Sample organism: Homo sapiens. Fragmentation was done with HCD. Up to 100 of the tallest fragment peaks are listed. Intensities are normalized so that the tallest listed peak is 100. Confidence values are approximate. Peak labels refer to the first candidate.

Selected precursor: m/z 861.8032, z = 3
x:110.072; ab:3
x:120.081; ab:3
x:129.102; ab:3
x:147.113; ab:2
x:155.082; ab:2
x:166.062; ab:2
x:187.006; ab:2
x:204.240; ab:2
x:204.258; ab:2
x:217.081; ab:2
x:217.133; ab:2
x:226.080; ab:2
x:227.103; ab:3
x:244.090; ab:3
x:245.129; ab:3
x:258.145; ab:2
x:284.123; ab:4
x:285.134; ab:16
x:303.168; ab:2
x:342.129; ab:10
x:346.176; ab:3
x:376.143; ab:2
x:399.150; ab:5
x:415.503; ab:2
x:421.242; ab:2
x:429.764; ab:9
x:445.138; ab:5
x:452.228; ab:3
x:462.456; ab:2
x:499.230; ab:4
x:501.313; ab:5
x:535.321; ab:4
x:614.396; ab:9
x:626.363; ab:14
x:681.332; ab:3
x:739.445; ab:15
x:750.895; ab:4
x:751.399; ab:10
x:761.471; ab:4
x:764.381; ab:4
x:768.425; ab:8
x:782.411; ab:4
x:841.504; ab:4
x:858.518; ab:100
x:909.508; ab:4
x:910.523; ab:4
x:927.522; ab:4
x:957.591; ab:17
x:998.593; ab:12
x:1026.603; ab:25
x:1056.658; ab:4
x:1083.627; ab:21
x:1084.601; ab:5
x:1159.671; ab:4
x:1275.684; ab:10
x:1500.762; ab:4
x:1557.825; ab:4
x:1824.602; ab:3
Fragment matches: 147.113 is y1+, 501.313 is y4+, 614.396 is y5+, 761.471 is y6+, 858.518 is y7+, 429.764 is y7++, 957.591 is y8+, 1056.658 is y9+, 1557.825 is y13+, 1026.603 is b10+, 764.381 is b14++, 129.102 is y1-H2O+, 841.504 is y7-NH3+, 421.242 is y7-NH3++, 155.082 is GP internal, 217.133 is PF-CO internal, 227.103 is PE internal, 245.129 is PF internal, 258.145 is TVG internal, 284.123 is GPE internal, 342.129 is PED internal, 399.150 is GPED internal, 120.081 is immonium F
Sequences that fit:
  RAEVLISTVGPEDC[Carbamidomethyl]VVPFLTRPK [0.85]
Formula: C115H191N31O34S | Precursor error: -0.5 ppm | Share of listed intensity explained: 54% | Cleavages seen: 8 of 22 | Protein match: Methionine--tRNA ligase, cytoplasmic (MARS1, P56192) | Protein positions: 25-47 | Protein's organism: Homo sapiens | Precursor neutral mass: 2582.388 Da | Residues the ladder does not order: R1-G10, P11-C14, T20-P22